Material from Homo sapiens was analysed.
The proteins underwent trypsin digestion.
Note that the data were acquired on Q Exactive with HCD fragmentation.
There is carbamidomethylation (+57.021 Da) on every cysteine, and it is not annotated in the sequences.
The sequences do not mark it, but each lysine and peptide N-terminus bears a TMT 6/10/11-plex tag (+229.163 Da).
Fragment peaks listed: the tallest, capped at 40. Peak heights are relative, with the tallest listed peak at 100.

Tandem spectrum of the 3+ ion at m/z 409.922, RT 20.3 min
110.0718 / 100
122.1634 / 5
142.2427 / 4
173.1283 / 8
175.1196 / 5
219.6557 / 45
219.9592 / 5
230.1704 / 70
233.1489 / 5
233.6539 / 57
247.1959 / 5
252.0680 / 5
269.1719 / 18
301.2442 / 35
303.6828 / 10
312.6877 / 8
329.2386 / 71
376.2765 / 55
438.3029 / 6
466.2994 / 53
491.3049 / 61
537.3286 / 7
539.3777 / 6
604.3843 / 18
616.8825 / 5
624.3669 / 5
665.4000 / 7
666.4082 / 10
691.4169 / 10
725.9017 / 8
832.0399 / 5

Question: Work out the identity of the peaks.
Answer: [(376.2765, "y1 +K"), (491.3049, "y2 +D"), (604.3843, "y3 +L"), (691.4169, "y4 +S"), (329.2386, "b1 +V"), (466.2994, "b2 +H"), (233.6539, "b2^2"), (537.3286, "b3 +A"), (269.1719, "b3^2"), (624.3669, "b4 +S"), (312.6877, "b4^2"), (303.6828, "b4-H2O^2"), (301.2442, "a1"), (438.3029, "a2"), (110.0718, "immonium H"), (230.1704, "whole tag")]

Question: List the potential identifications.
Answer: VHASLDK [very strong]